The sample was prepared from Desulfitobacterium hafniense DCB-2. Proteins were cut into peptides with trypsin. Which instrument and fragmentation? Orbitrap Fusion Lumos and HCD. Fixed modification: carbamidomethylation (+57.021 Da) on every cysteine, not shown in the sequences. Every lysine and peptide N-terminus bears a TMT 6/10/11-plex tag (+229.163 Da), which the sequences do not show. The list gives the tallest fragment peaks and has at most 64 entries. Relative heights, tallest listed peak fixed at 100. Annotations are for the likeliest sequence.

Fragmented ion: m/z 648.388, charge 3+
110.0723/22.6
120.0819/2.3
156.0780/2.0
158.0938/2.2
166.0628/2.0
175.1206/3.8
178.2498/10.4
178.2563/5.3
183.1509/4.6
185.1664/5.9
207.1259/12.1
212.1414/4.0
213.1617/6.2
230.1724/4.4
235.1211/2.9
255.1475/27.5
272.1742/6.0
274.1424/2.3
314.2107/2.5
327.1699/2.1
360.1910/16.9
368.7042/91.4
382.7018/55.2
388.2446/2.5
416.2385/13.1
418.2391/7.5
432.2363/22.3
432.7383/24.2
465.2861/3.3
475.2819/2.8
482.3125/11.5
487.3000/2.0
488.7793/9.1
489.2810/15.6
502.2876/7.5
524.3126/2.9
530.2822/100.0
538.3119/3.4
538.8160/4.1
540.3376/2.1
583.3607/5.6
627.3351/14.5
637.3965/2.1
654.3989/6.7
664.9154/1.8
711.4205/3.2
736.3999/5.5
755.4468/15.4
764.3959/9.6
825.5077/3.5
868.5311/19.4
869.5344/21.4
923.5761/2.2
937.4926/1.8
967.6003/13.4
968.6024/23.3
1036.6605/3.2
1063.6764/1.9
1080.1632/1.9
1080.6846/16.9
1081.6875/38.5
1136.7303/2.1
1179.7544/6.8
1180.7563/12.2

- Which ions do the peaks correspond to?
  175.1206 y1 +R | 272.1742 y2 +P | 482.3125 y4 +PI | 583.3607 y5 +T | 654.3989 y6 +A | 755.4468 y7 +T | 868.5311 y8 +L | 967.6003 y9 +V | 1080.6846 y10 +L | 1179.7544 y11 +V | 416.2385 b2 +GE | 530.2822 b3 +N | 627.3351 b4 +P | 764.3959 b5 +H | 382.7018 b5(2+) | 432.2363 b6(2+) +V | 488.7793 b7(2+) +L | 538.3119 b8(2+) +V | 158.0938 y1-NH3 | 255.1475 y2-NH3 | 465.2861 y4-NH3 | 388.2446 a2 | 502.2876 a3 | 736.3999 a5 | 185.1664 internal VL-CO | 207.1259 internal PH-CO | 213.1617 internal VL | 235.1211 internal PH | 274.1424 internal TAT | 314.2107 internal VLT | 110.0723 H immonium | 230.1724 cleaved tag | 432.7383 b6(2+) isotope | 538.8160 b8(2+) isotope | 869.5344 y8 isotope

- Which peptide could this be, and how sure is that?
  GENPHVLVLTATPIPR, 0.99

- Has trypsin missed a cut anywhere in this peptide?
  Missed sites: 0.